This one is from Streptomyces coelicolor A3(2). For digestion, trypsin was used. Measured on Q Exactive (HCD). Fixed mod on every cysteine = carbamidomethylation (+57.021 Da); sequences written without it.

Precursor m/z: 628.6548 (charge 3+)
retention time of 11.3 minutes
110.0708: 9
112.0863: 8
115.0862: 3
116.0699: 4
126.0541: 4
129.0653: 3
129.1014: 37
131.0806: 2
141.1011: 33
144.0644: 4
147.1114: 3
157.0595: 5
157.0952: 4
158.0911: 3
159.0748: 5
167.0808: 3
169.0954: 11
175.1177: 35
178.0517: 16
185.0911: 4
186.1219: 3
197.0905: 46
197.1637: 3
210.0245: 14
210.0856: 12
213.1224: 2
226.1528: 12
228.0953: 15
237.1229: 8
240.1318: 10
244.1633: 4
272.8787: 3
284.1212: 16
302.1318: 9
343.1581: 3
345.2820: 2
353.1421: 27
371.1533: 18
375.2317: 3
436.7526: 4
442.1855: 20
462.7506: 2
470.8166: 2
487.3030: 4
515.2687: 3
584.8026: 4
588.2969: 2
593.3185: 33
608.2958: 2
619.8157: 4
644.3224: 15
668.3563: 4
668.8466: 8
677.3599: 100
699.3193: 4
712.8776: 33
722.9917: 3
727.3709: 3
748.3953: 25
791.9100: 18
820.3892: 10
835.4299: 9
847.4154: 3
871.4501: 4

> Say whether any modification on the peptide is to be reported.
Yes. To report: acetylation on the N-terminus.

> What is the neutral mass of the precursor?
Subtract 1.00728 from the m/z and multiply the result by 3: 1882.943 Da.

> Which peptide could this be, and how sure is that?
[+42.0106]-TASSAAPAPSEKGAEVGRR
Confidence: 0.99

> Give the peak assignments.
175.12 y1 +R; 487.30 y4 +VGR; 436.75 y8 2+; 593.32 y11 2+ +PSE; 677.36 y13 2+ +PA; 712.88 y14 2+ +A; 748.40 y15 2+ +A; 791.91 y16 2+ +S; 835.43 y17 2+ +S; 144.06 b1 +[+42.0106]-T; 302.13 b3 +AS; 699.32 b8; 158.09 y1-NH3; 727.37 y7-NH3; 584.80 y11-NH3 2+; 668.36 y13-H2O 2+; 668.85 y13-NH3 2+; 197.09 b2-H2O; 284.12 b3-H2O; 371.15 b4-H2O; 442.19 b5-H2O; 116.07 a1; 129.07 int. GA; 129.10 int. VG-CO; 131.08 int. AS-CO; 141.10 int. AP-CO; 157.10 int. VG; 159.07 int. AS; 167.08 int. PS-H2O; 169.10 int. AP; 185.09 int. PS; 186.12 int. KG; 240.13 int. AAP; 112.09 imm(R-NH3)

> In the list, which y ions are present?
y1, y4, y8, y11, y13, y14, y15, y16 and y17.

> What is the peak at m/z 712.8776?
The ion observed at m/z 712.8776 is y14 2+. It represents the last 14 residues (APAPSEKGAEVGRR), charge 2+.